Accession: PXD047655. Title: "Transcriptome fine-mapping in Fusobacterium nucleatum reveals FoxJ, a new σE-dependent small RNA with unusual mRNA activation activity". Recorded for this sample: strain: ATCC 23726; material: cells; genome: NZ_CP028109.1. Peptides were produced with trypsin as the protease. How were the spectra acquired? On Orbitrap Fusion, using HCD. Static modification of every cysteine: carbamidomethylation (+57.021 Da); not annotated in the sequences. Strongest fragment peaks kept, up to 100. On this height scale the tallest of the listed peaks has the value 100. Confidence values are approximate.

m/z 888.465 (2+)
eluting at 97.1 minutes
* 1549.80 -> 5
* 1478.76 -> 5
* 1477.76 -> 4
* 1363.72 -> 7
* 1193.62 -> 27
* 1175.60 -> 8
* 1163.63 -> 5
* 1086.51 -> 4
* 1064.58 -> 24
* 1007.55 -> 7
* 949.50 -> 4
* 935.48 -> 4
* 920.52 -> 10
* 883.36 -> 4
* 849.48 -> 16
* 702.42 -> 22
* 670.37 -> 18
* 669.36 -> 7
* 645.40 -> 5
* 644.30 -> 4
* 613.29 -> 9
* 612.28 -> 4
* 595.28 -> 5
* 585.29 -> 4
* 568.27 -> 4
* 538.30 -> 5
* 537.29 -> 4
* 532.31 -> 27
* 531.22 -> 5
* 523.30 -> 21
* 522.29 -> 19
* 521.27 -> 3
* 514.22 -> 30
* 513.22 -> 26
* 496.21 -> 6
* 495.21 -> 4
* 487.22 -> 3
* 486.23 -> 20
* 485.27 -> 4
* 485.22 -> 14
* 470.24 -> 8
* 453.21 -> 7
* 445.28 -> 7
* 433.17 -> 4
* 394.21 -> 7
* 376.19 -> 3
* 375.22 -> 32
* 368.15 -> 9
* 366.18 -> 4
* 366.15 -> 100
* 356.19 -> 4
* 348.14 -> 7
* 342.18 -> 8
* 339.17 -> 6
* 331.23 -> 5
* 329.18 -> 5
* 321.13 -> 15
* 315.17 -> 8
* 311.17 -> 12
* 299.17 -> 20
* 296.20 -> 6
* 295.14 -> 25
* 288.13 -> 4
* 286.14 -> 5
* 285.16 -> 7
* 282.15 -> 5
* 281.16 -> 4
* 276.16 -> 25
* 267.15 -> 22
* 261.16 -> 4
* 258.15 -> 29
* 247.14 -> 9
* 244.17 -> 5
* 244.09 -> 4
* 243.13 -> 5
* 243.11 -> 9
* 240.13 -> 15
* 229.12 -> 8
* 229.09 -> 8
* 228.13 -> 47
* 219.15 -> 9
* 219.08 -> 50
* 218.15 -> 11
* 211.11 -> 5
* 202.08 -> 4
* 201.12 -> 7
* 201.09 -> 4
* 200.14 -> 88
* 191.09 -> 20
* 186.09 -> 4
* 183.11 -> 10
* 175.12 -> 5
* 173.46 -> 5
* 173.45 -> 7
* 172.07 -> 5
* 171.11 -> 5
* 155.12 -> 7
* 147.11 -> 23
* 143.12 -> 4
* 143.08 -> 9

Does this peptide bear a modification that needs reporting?
No, none.

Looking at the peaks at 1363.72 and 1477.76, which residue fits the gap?
gap=114.04; residue=asparagine (N); residue mass=114.04

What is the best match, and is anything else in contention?
NIANGIEGSAFGISNLAK
Match probability: 99%
Runners-up: none

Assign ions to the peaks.
147.11 = y1, 200.14 = a2, 201.12 = y2-NH3, 211.11 = b2-NH3, 218.15 = y2, 228.13 = b2, 240.13 = int(GIS-H2O), 243.11 = int(ANG), 258.15 = int(GIS), 281.16 = b3-H2O, 282.15 = b3-NH3, 285.16 = int(NGI), 299.17 = b3, 315.17 = int(ISN), 331.23 = y3, 356.19 = int(IANG), 445.28 = y4, 453.21 = b5-NH3, 470.24 = b5, 532.31 = y5, 645.40 = y6, 702.42 = y7, 849.48 = y8, 920.52 = y9, 1007.55 = y10, 1064.58 = y11, 1175.60 = y12-H2O, 1193.62 = y12, 1363.72 = y14, 1477.76 = y15, 1478.76 = y15 13C

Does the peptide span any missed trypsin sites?
It has none.